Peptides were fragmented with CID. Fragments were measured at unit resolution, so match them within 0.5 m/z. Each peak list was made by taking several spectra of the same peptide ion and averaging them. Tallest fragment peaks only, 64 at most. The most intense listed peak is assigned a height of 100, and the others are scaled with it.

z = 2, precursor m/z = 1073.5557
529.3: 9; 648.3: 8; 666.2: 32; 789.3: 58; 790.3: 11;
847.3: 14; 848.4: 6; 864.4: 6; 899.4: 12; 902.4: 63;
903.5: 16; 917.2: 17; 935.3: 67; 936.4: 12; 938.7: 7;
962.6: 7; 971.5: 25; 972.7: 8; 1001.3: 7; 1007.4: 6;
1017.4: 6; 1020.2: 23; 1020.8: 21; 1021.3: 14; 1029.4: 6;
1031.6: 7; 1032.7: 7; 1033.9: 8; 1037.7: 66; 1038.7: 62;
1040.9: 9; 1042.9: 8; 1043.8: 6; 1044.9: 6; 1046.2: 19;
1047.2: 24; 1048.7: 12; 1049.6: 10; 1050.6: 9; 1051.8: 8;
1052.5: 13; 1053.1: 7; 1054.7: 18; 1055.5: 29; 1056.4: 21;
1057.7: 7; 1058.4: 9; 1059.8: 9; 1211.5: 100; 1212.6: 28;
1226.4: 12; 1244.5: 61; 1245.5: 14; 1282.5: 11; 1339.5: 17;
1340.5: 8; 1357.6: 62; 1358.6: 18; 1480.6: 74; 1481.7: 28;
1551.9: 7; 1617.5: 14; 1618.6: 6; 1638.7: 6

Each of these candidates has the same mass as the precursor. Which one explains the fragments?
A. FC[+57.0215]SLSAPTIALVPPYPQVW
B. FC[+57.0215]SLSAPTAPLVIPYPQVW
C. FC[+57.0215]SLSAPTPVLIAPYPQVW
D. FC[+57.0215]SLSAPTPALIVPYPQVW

FC[+57.0215]SLSAPTAPLVIPYPQVW, option B. Matches among the b and y ions: 11 for A, 16 for B, 10 for C and 12 for D.

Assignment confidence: confident, 99%
Matched peaks: 529.3 y4; 789.3 y6; 902.4 y7; 1001.3 y8; 1211.5 y10; 1282.5 y11; 1480.6 y13; 1551.9 y14; 1638.7 y15; 666.2 b6; 864.4 b8; 935.3 b9; 1244.5 b12; 1357.6 b13; 648.3 b6-H2O; 847.3 b8-NH3; 1339.5 b13-H2O; 790.3 y6 13C; 848.4 b8-NH3 13C; 903.5 y7 13C; 936.4 b9 13C; 1212.6 y10 13C; 1245.5 b12 13C; 1340.5 b13-H2O 13C; 1358.6 b13 13C; 1481.7 y13 13C